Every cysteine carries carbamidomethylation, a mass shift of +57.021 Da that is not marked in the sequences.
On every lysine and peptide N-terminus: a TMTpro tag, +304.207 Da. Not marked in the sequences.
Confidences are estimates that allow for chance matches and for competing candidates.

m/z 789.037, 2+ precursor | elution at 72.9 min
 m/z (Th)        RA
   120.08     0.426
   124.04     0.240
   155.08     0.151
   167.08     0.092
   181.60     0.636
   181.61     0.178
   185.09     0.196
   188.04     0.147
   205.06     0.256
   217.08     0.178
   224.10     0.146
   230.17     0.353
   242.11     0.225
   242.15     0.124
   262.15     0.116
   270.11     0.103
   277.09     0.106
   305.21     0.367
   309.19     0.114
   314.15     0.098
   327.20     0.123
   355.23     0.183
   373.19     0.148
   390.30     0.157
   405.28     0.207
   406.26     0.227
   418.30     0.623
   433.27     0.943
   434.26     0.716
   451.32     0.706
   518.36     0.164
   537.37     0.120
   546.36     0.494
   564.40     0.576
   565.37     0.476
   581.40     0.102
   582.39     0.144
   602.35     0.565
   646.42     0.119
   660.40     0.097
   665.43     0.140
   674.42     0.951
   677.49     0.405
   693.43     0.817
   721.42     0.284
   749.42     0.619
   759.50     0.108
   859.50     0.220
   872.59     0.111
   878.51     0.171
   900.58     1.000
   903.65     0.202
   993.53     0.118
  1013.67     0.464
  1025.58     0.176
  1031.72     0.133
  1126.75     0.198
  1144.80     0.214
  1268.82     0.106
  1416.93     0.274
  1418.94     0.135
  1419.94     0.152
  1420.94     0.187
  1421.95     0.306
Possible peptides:
1. QLQLLLLK 90%
2. QLQLILLK 5%
The sequence fits with Ile and with Leu.
Modifications: only the fixed ones; Chemical formula: C62[13C]14H135N13[15N]4O17; Monoisotopic mass: 1576.0573 Da; Share of listed intensity explained: 40%; Backbone bonds with an ion: 6 of 7; Observed mass: 1576.059 Da; Order not fixed by the main ion series: none
Matched peaks (first sequence): y1+ = 451.32, y2+ = 564.40, y3+ = 677.49, y5+ = 903.65, y6+ = 1031.72, y7+ = 1144.80, b1+ = 433.27, b2+ = 546.36, b3+ = 674.42, b5+ = 900.58, b6+ = 1013.67, b7+ = 1126.75, a1+ = 405.28, a2+ = 518.36, a3+ = 646.42, a5+ = 872.59, internal-LQL = 355.23, tag ion = 305.21

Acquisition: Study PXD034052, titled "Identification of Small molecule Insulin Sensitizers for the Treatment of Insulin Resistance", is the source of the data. The sample was sourced from Mus musculus. The digesting enzyme was trypsin. MS/MS on Orbitrap Eclipse, fragmentation by HCD.